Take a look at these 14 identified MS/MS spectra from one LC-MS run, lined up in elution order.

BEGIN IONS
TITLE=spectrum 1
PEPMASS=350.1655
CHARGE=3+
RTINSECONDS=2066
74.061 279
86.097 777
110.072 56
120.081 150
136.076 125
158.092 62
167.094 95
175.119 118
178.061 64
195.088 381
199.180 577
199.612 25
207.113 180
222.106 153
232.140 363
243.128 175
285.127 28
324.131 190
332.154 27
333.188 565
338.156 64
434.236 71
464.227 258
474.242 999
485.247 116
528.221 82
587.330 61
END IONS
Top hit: GHEFGSTTGR - 0.99
Molecular formula: C43H65N15O16
Monoisotopic mass: 1047.4734 Da
Share of listed intensity explained: 40%
Bonds covered: 7 of 9
Stretches of unproven order: G1-H2, F4-G5
Annotation:
immonium T	74.06
immonium H	110.07
immonium F	120.08
y1-NH3	158.09
a2	167.09
y1	175.12
b2	195.09
y2	232.14
b3	324.13
y3	333.19
y4	434.24
b5	528.22

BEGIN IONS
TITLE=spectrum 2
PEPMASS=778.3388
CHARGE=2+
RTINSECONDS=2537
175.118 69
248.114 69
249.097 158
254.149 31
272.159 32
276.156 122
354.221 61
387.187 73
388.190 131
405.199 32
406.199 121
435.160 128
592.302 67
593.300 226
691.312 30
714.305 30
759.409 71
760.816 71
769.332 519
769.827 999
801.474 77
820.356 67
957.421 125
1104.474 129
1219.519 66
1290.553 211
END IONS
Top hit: QHADFHEQC(+57.02)VER - 0.99
Molecular formula: C64H94N22O22S
Monoisotopic mass: 1554.6634 Da
Share of listed intensity explained: 70%
Bonds covered: 8 of 11
Stretches of unproven order: Q8-E11
Annotation:
y1	175.12
b2-H2O	248.11
b2-NH3	249.10
b4-NH3	435.16
y5	691.31
y11^2	714.31
prec-H2O^2	769.33
prec-NH3^2	769.83
y6	820.36
y7	957.42
y8	1104.47
y9	1219.52
y10	1290.55

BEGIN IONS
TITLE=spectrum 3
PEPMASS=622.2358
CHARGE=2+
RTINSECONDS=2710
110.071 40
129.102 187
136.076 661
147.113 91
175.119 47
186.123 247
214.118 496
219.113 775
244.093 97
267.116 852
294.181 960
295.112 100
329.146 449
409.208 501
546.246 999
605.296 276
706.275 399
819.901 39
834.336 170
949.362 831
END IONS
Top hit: YMDQC(+57.02)PC(+57.02)GGR - 0.99
Molecular formula: C48H74N16O17S3
Monoisotopic mass: 1242.4580 Da
Share of listed intensity explained: 51%
Bonds covered: 5 of 9
Stretches of unproven order: Y1-M2, P6-G9
Annotation:
immonium Y	136.08
y1	175.12
DQ internal	244.09
a2	267.12
b2	295.11
y5	546.25
y6	706.28
y7	834.34
y8	949.36

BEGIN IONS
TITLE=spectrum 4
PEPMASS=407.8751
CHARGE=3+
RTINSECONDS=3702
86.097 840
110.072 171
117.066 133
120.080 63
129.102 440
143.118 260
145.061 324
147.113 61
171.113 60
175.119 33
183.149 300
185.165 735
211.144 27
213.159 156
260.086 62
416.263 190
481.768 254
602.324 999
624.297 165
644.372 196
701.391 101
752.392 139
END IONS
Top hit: SGDPIKPEHLE - 0.90
Molecular formula: C53H84N14O19
Monoisotopic mass: 1220.6037 Da
Share of listed intensity explained: 37%
Bonds covered: 4 of 10
Stretches of unproven order: S1-G2, P4-I5, P7-E11
Annotation:
immonium L/I	86.10
immonium H	110.07
a2	117.07
b2	145.06
b3	260.09
y8^2	481.77
y5	624.30
y6	752.39

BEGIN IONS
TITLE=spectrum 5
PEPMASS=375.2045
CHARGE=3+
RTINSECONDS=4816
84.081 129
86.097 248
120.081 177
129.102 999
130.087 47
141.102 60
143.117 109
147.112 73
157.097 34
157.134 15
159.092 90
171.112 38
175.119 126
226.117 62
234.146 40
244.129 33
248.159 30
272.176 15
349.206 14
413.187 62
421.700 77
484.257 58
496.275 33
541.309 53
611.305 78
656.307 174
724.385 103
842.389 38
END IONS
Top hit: GVDKIDFTTK - 0.99
Molecular formula: C50H82N12O17
Monoisotopic mass: 1122.5921 Da
Share of listed intensity explained: 68%
Bonds covered: 7 of 9
Stretches of unproven order: G1-V2, D3-K4
Annotation:
immonium K-NH3	84.08
immonium L/I	86.10
immonium F	120.08
a2	129.10
y1-NH3	130.09
y1	147.11
b2	157.10
a3	244.13
y2	248.16
y3	349.21
y8^2	484.26
y4	496.28
y5	611.31
y6	724.39

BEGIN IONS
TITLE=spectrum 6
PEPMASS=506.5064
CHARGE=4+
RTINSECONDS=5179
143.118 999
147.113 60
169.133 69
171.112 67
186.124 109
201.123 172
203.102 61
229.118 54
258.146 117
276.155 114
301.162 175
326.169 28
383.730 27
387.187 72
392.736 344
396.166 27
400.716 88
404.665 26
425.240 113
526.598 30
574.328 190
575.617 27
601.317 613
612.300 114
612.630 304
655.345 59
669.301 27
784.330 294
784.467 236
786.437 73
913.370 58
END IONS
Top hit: GIQFHMHGSIEGKPVEEK - 0.99
Molecular formula: C89H139N25O27S
Monoisotopic mass: 2021.9993 Da
Share of listed intensity explained: 60%
Bonds covered: 9 of 17
Stretches of unproven order: G1-I2, H5-M6, H7-E11, G12-K13, P14-V15
Annotation:
a2	143.12
y1	147.11
b2	171.11
GK internal	186.12
SI internal	201.12
y3^2	203.10
VE internal	229.12
y2-H2O	258.15
y2	276.16
y5^2	301.16
PVE internal	326.17
y3-H2O	387.19
y14^3	526.60
y15^3	575.62
y5	601.32
y12^2	655.35
y7	786.44

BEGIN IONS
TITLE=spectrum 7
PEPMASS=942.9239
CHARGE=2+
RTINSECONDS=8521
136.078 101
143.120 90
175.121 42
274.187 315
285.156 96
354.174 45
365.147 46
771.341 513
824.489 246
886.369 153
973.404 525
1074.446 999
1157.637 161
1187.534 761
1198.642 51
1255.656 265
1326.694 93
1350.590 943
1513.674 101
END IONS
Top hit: GINSYYLTSDGGTMSYR - 0.99
Molecular formula: C81H121N21O29S
Monoisotopic mass: 1883.8360 Da
Share of listed intensity explained: 80%
Bonds covered: 9 of 16
Stretches of unproven order: G1-N3, G11-Y16
Annotation:
immonium Y	136.08
a2	143.12
y1	175.12
b3	285.16
b4-H2O	354.17
NSY internal	365.15
y7	771.34
y8	886.37
y9	973.40
y10	1074.45
y11	1187.53
y12	1350.59
y13	1513.67

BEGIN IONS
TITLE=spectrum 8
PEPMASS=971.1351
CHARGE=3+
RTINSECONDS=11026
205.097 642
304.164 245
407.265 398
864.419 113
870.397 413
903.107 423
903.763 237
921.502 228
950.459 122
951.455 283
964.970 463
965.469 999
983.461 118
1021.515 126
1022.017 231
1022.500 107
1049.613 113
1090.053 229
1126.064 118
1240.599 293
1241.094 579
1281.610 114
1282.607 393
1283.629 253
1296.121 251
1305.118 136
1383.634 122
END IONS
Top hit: GFVQDDAHIFC(+57.02)TEDQVKKEAADFIK - 0.90
Molecular formula: C129H195N33O42S
Monoisotopic mass: 2910.3858 Da
Share of listed intensity explained: 69%
Bonds covered: 9 of 24
Stretches of unproven order: G1-F2, D5-A7, F10-V16, K18-D22, F23-K25
Annotation:
b2	205.10
b3	304.16
y3	407.27
y23^3	903.11
y8	921.50
y16^2	964.97
prec-NH3^3	965.47
b9	983.46
y17^2	1021.52
y17^2 M+1	1022.02
y9	1049.61
y18^2	1090.05
y21^2	1240.60
y21^2 M+1	1241.09
y22-NH3^2	1296.12

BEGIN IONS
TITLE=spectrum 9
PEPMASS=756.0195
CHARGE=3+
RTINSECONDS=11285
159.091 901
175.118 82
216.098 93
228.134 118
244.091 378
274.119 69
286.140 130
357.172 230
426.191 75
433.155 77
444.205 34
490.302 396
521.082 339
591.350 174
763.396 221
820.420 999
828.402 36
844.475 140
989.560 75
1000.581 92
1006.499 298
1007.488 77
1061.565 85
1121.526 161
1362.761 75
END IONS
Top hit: NELSVEGVTSEDWGGDTPFVK - 0.99
Molecular formula: C99H148N24O37
Monoisotopic mass: 2265.0437 Da
Share of listed intensity explained: 79%
Bonds covered: 10 of 20
Stretches of unproven order: N1-E2, V5-V8, T9-E11, G15-D16, P18-K21
Annotation:
immonium W	159.09
a2	216.10
b2	244.09
VEG internal	286.14
b3	357.17
b4-H2O	426.19
TSED internal	433.16
b4	444.21
y4	490.30
y5	591.35
y7	763.40
y8	820.42
b8	828.40
y9	1006.50
y10	1121.53

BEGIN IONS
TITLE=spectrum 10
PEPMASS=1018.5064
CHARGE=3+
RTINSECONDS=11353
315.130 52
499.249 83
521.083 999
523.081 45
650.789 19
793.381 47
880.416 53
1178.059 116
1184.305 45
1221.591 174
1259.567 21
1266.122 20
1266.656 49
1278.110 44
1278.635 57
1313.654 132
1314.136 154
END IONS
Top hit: GADALAISPIHALSAIDQEHYSPYSPSSR - 0.90
Molecular formula: C134H205N37O45
Monoisotopic mass: 3052.4890 Da
Share of listed intensity explained: 33%
Bonds covered: 7 of 28
Stretches of unproven order: G1-A4, P9-Y21, P23-R29
Annotation:
b4	315.13
b6	499.25
y7	793.38
y8	880.42
y21^2	1178.06
y22^2	1221.59
y23^2	1278.11
y24^2	1313.65

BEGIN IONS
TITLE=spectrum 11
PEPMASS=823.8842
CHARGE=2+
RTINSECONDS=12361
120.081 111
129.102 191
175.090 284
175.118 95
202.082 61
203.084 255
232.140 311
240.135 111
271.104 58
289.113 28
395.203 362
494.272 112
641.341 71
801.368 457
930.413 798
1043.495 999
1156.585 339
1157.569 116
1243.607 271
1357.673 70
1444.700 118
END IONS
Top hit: MASNSLLEC(+57.02)FVYGR - 0.99
Molecular formula: C71H111N19O22S2
Monoisotopic mass: 1645.7592 Da
Share of listed intensity explained: 92%
Bonds covered: 12 of 13
Stretches of unproven order: M1-A2
Annotation:
immonium F	120.08
a2	175.09
y1	175.12
SN internal	202.08
b2	203.08
y2	232.14
SNS-H2O internal	271.10
SNS internal	289.11
y3	395.20
y4	494.27
y5	641.34
y6	801.37
y7	930.41
y8	1043.50
y9	1156.59
y10	1243.61
y11	1357.67
y12	1444.70

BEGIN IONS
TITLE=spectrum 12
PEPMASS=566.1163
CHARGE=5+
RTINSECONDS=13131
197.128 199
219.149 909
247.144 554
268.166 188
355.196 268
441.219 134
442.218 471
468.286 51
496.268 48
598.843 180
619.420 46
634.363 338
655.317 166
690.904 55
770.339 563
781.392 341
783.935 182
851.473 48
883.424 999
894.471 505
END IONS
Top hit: YGYKPTAIPVAVDALAVFVHKDNPIK - 0.90
Molecular formula: C134H208N32O35
Monoisotopic mass: 2825.5480 Da
Share of listed intensity explained: 30%
Bonds covered: 8 of 25
Stretches of unproven order: Y1-A7, V10-V12, D13-A14, V17-V19, H20-K26
Annotation:
PVA internal	268.17
b9^2	496.27
y10^2	598.84
y11^2	634.36
y12^2	690.90
b7	781.39
y14^2	783.94
y7	851.47
b8	894.47

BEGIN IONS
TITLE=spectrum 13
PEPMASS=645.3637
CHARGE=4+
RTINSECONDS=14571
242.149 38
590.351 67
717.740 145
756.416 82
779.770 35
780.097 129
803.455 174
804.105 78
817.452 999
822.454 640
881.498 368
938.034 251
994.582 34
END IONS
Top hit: LGAADYLIKPLEDLAVLEHSVRR - 0.90
Molecular formula: C116H192N32O34
Monoisotopic mass: 2577.4279 Da
Share of listed intensity explained: 90%
Bonds covered: 8 of 22
Stretches of unproven order: A4-D5, K9-D13, L14-R23
Annotation:
b3	242.15
y10^2	590.35
y18^3	717.74
y20^3	779.77
y21^3	803.46
b8	817.45
y22^3	822.45
y15^2	881.50
y16^2	938.03
y17^2	994.58

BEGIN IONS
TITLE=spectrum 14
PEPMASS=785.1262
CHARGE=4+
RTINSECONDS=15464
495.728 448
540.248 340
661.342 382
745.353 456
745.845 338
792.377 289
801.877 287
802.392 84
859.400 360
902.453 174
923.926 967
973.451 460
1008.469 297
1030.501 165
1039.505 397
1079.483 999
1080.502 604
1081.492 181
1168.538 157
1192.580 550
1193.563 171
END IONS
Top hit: RYQVNMSEALVEDLSAYEHFNAFFTR - 0.90
Molecular formula: C141H205N37O43S
Monoisotopic mass: 3136.4713 Da
Share of listed intensity explained: 81%
Bonds covered: 12 of 25
Stretches of unproven order: R1-N5, S7-E8, S15-Y17, F20-R26
Annotation:
b8-H2O^2	495.73
b9^2	540.25
b5	661.34
y12^2	745.35
b6	792.38
y13^2	801.88
y14^2	859.40
y7	902.45
y15^2	923.93
y16^2	973.45
b8	1008.47
y8	1039.51
b9	1079.48
y9	1168.54
b10	1192.58

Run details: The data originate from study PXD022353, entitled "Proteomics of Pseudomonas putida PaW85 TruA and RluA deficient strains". The sample comes from Pseudomonas putida KT2440. The study asks how loss of the tRNA pseudouridine synthases TruA or RluA changes the proteome of Pseudomonas putida, in relation to an elevated mutation frequency. Wild-type, truA deletion and rluA deletion strains were grown in three independent cultures each to mid-log phase and compared by label-free whole-cell proteomics. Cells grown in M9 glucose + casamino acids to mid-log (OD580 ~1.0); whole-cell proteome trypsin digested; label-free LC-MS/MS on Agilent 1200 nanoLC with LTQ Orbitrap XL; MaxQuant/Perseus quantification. Sample conditions: strain: PaW85 (KT2440 isogenic); material: whole cells; genotype: wild type; medium: M9 glucose + casamino acids; time: mid-log phase. Proteins were digested with trypsin. Spectrometer: LTQ Orbitrap XL.